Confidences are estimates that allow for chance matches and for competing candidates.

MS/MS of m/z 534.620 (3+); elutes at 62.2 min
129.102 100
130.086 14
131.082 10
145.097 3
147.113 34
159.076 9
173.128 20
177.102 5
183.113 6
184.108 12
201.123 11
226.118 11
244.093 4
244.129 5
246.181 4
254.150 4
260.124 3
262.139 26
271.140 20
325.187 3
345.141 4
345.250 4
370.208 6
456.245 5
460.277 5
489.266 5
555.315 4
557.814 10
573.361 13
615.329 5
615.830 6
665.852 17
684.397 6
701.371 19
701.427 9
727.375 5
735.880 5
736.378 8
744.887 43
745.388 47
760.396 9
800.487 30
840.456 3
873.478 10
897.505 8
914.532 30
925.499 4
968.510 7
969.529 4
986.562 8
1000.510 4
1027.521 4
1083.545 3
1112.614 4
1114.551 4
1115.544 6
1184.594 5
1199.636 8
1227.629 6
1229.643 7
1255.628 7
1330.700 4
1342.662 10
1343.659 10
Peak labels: 147.113 -> y1 | 262.139 -> y2 | 489.266 -> y4 | 760.396 -> y6 | 873.478 -> y7 | 986.562 -> y8 | 557.814 -> y9(2+) | 1229.643 -> y10 | 615.329 -> y10(2+) | 1330.700 -> y11 | 665.852 -> y11(2+) | 701.371 -> y12(2+) | 744.887 -> y13(2+) | 201.123 -> b2 | 1227.629 -> b11 | 129.102 -> y1-18 | 130.086 -> y1-17 | 244.129 -> y2-18 | 969.529 -> y8-17 | 735.880 -> y13-18(2+) | 736.378 -> y13-17(2+) | 183.113 -> b2-18 | 254.150 -> b3-18 | 173.128 -> a2 | 1199.636 -> a11 | 260.124 -> internal SAT | 345.141 -> internal TDQ | 615.830 -> y10(2+) isotope | 745.388 -> y13(2+) isotope
Top hit: ISATDQLLRDNIDK
Estimated confidence: 0.99
Other contenders: none
Molecular formula: C67H116N20O25
Backbone bonds with an ion: 12 of 13
Source protein: Enhancer of mRNA-decapping protein 4 isoform X1 (LOC113501101, A0A7E5WB31)
Observed mass: 1600.838 Da
Order not fixed by the main ion series: R9-D10

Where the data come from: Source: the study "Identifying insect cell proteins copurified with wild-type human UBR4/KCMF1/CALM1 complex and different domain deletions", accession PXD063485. The sample material stems from Trichoplusia ni. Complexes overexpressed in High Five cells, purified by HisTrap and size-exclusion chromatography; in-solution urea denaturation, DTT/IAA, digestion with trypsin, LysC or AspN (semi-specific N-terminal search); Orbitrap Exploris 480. Conditions of this sample: strain: High Five cells; material: purified recombinant human UBR4/KCMF1/CALM1 complex with copurified insect proteins; extract: HisTrap affinity and size-exclusion purification. The proteins had been digested by trypsin. Recorded with HCD fragmentation (instrument: Orbitrap Exploris 480).